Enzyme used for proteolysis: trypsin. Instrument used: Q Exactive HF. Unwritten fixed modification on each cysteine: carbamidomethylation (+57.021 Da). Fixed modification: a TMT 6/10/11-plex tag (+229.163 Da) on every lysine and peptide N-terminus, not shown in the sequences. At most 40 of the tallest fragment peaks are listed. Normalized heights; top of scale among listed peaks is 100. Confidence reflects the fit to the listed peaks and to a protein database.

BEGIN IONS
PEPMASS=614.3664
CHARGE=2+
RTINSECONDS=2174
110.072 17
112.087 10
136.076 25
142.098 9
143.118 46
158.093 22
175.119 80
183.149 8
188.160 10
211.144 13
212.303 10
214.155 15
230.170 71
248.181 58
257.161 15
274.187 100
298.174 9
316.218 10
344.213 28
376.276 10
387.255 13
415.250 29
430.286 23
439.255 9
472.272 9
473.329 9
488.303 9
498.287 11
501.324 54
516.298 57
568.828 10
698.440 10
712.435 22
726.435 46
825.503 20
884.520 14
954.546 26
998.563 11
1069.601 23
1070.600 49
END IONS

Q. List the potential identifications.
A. NATPLVEVR (prob. 0.99)

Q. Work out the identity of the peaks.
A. 274.187 (y2+), 175.119 (y1+), 230.170 (whole tag), 516.298 (b3+), 726.435 (b5+), 415.250 (b2+), 344.213 (b1+), 954.546 (b7+), 158.093 (y1-NH3+), 712.435 (y6+), 825.503 (b6+), 257.161 (y2-NH3+), 884.520 (y8+), 211.144 (internal-PL), 387.255 (a2+), 498.287 (b3-H2O+), 316.218 (a1+), 112.087 (immonium R-NH3), 698.440 (a5+), 488.303 (a3+), 439.255 (internal-PLVE), 183.149 (internal-PL-CO)

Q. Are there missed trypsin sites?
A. Zero missed sites.

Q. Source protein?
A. Small ribosomal subunit protein uS7 (rpsG, Q31PV3), residues 68 to 76.